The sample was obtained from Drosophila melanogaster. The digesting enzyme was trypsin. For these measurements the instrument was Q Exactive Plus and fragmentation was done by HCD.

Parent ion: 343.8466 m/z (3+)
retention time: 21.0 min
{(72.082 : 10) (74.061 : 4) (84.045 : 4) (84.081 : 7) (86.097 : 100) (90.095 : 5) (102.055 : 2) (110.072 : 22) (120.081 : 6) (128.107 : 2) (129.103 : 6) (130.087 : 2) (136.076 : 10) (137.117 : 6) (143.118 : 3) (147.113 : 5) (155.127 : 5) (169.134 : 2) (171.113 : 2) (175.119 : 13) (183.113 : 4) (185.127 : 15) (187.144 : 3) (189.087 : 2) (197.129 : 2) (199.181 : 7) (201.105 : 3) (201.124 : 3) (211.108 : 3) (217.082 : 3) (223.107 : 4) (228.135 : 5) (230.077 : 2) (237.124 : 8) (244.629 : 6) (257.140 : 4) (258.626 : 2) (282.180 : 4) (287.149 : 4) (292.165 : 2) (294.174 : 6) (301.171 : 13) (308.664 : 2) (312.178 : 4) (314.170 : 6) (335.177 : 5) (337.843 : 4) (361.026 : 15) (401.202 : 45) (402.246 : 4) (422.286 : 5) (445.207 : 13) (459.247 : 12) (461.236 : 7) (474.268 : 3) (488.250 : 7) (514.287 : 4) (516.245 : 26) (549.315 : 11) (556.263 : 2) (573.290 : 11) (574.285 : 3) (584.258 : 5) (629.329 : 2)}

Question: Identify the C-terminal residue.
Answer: Arginine, written R.

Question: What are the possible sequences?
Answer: YR(+10.01)DALSER(+10.01)
Estimated probability: 0.95
Next best: none found

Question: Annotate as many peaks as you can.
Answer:
y1: 185.127
y2: 314.170
y3: 401.202
y3^2: 201.105
y4: 514.287
b3: 445.207
b3^2: 223.107
b4: 516.245
b4^2: 258.626
b5: 629.329
a4: 488.250
parent-H2O^3: 337.843
int LS-H2O: 183.113
int SE-CO: 189.087
int LS: 201.124
int SE: 217.082
immonium E-H2O: 84.045
immonium L/I: 86.097
immonium E: 102.055
immonium Y: 136.076

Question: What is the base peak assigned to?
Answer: m/z 86.097 is assigned as immonium L/I, that is, the immonium ion of leucine or isoleucine.

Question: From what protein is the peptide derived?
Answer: Peptide-N(4)-(N-acetyl-beta-glucosaminyl)asparagine amidase (Pngl, Q7KRR5), residues 107 to 114.